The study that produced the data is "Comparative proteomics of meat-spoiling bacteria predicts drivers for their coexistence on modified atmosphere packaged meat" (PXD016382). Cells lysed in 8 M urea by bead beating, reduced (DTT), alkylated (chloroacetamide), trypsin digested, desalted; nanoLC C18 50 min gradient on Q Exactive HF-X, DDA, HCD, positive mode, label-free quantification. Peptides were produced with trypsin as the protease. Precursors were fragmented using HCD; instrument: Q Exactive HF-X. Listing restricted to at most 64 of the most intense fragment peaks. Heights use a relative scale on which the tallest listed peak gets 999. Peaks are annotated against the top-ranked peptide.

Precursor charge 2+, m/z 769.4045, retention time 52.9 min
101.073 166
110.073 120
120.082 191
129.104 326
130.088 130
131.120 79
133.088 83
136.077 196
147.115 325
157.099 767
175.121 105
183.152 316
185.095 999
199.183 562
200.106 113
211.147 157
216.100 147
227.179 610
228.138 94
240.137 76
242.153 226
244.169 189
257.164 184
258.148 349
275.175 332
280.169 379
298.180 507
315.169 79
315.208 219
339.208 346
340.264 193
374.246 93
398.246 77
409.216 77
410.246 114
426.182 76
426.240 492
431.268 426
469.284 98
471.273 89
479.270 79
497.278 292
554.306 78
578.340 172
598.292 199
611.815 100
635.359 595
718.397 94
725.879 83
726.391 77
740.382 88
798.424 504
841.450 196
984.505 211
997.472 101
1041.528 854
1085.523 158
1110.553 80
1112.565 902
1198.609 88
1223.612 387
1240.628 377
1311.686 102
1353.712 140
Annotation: 147.115 (y1 +K); 275.175 (y2 +Q); 374.246 (y3 +V); 431.268 (y4 +G); 578.340 (y5 +F); 635.359 (y6 +G); 798.424 (y7 +Y); 984.505 (y8 +W); 1041.528 (y9 +G); 1112.565 (y10 +A); 1240.628 (y11 +Q); 1353.712 (y12 +I); 185.095 (b2 +SP); 298.180 (b3 +I); 426.240 (b4 +Q); 497.278 (b5 +A); 554.306 (b6 +G); 740.382 (b7 +W); 129.104 (y1-18); 130.088 (y1-17); 257.164 (y2-18); 258.148 (y2-17); 280.169 (b3-18); 409.216 (b4-17); 479.270 (b5-18); 157.099 (a2); 398.246 (a4); 469.284 (a5); 183.152 (int. PI-28); 200.106 (int. QA); 211.147 (int. PI); 228.138 (int. VQ); 242.153 (int. IQ); 339.208 (int. PIQ); 410.246 (int. PIQA); 101.073 (Imm-Q); 120.082 (Imm-F); 136.077 (Imm-Y)
Match: SPIQAGWYGFGVQK
Confidence: 99%
Other candidates: none close
Molecular formula: C73H104N18O19
Intensity explained: 73%
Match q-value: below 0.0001
Order not shown by the fragments: S1-P2